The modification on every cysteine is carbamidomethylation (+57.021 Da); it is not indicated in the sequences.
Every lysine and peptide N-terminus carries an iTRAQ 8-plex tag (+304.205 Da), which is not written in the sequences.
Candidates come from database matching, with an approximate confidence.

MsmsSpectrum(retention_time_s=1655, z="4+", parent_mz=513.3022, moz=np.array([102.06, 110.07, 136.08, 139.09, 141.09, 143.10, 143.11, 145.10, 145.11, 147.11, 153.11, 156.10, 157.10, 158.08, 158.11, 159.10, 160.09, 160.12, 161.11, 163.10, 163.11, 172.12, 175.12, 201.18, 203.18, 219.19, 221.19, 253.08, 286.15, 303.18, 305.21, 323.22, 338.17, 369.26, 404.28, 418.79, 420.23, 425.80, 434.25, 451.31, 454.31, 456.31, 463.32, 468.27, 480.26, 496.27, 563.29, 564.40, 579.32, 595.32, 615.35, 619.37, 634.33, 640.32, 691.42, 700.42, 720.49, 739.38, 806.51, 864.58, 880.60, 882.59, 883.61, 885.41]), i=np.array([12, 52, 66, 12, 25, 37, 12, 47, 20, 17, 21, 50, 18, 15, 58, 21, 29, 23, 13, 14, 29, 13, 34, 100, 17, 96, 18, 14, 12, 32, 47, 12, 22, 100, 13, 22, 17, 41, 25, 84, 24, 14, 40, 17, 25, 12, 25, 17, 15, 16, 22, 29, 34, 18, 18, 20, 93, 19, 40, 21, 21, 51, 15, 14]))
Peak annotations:
- 451.31: y1
- 564.40: y2
- 434.25: b1
- 563.29: b2
- 634.33: b3
- 615.35: b5 2+
- 700.42: y6-NH3 2+
- 102.06: immonium E
- 136.08: immonium Y
- 305.21: cleaved tag
Best candidate: EEAYKEQIK 99%
Monoisotopic mass: 2049.1874 Da
Error: -3.8 ppm
Intensity explained: 18%
Backbone bonds with an ion: 6 of 8
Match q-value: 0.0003
Residues the ladder does not order: Y4-K5, E6-Q7

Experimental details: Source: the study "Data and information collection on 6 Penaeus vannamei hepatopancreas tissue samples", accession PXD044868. The origin of the sample is Penaeus vannamei. Enzyme used for proteolysis: trypsin. The instrument in this experiment was Q Exactive HF.